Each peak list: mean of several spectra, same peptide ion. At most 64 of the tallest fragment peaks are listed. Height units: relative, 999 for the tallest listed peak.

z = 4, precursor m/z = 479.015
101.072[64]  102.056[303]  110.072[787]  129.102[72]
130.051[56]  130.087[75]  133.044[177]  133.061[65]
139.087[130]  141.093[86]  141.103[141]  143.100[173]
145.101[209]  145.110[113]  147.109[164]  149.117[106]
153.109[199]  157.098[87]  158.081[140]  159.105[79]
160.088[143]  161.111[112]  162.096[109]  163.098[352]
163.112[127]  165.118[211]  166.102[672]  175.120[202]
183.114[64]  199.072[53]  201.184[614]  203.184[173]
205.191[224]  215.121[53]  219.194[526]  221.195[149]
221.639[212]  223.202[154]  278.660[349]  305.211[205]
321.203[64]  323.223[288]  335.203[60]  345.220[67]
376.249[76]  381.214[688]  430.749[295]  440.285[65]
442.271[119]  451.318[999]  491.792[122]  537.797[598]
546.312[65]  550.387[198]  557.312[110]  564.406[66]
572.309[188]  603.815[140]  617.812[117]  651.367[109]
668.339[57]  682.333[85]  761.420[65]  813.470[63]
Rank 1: [iTRAQ8plex]-GRQDVVDC[Carbamidomethyl]EVK[iTRAQ8plex] (0.99)
Mods: an iTRAQ 8-plex tag on the N-terminus, carbamidomethylation on C8 and an iTRAQ 8-plex tag on K11
Calculated mass: 1912.0298 Da
From protein: Protein YhfA (yhfA, P0ADX1)
Residues: 59-69
Assignments: 101.072 = immonium Q, 102.056 = immonium E, 133.044 = immonium C(cam), 305.211 = whole tag, 381.214 = b4++, 430.749 = b5++, 451.318 = y1, 537.797 = b7++, 550.387 = y2, 617.812 = b8++, 682.333 = b9++, 761.420 = b4

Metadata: The material is from Escherichia coli. Peptides were fragmented with HCD.